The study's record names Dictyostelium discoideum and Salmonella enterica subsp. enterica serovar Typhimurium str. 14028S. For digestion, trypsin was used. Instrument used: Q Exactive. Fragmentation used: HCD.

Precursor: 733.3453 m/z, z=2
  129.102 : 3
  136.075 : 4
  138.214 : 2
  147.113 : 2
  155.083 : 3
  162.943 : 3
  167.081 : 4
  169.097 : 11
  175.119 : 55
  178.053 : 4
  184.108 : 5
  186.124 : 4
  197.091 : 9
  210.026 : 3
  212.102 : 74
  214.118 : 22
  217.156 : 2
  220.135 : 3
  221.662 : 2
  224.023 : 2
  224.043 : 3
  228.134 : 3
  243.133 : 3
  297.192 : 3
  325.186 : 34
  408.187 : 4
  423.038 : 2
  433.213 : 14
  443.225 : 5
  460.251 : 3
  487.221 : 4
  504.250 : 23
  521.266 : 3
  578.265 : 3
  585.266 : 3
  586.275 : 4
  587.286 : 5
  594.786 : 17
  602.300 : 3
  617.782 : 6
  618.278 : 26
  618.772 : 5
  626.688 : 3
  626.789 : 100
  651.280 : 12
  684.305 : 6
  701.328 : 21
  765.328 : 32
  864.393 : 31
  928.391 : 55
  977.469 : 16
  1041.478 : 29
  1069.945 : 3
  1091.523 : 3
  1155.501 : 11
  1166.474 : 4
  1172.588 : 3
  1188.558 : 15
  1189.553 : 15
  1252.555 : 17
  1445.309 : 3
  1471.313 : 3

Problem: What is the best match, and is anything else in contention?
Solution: VNPNLYNM(ox)AGSNR (confidence 0.99)

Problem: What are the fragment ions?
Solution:
136.075	immonium Y
175.119	y1
184.108	internal-NP-CO
186.124	a2
197.091	b2-NH3
212.102	internal-NP
214.118	b2
228.134	internal-NL
325.186	internal-PNL
408.187	b4-NH3
433.213	y4
487.221	y5-NH3
504.250	y5
521.266	b5-NH3
578.265	y10^2+
587.286	y6-CH4SO
594.786	y11-CH4SO^2+
617.782	y11-H2O^2+
618.278	y11-NH3^2+
626.789	y11^2+
651.280	y6
701.328	y7-CH4SO
765.328	y7
864.393	y8-CH4SO
928.391	y8
1041.478	y9
1091.523	y10-CH4SO
1252.555	y11

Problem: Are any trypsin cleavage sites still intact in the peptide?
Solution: None present.

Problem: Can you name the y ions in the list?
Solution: y1, y4, y5, y6, y7, y8, y9, y10 and y11.

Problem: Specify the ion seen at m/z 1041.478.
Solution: The ion at m/z 1041.478 is y9, corresponding to the last 9 residues (LYNMAGSNR), charge 1+.

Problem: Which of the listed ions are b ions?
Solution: b2.